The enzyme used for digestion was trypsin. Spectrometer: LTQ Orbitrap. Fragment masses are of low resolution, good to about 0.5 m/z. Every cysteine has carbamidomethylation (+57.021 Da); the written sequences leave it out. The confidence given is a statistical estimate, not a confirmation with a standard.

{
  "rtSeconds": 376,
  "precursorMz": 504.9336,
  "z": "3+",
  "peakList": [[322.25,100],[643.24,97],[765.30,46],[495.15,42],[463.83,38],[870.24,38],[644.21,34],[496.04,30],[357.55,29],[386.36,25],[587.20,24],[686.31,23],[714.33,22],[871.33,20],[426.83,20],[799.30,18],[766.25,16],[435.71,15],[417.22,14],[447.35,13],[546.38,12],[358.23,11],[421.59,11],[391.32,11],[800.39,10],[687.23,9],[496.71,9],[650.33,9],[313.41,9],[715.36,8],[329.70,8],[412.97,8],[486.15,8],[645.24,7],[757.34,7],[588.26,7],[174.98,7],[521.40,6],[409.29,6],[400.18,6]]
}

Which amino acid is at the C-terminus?
Arginine [R].

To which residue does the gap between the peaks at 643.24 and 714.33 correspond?
A residue mass of 71.04, that of alanine (A), matches the observed gap of 71.09.

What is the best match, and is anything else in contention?
SGNRGDVLAPEKNR (0.99)

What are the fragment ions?
174.98: y1
322.25: y5^2+
357.55: y6^2+
391.32: b8-H2O^2+
417.22: y3
426.83: b9-H2O^2+
435.71: b9^2+
463.83: y8^2+
521.40: y9^2+
546.38: y4
587.20: b6
588.26: b6 13C
643.24: y5
644.21: y5 13C
686.31: b7
687.23: b7 13C
714.33: y6
715.36: y6 13C
799.30: b8
800.39: b8 13C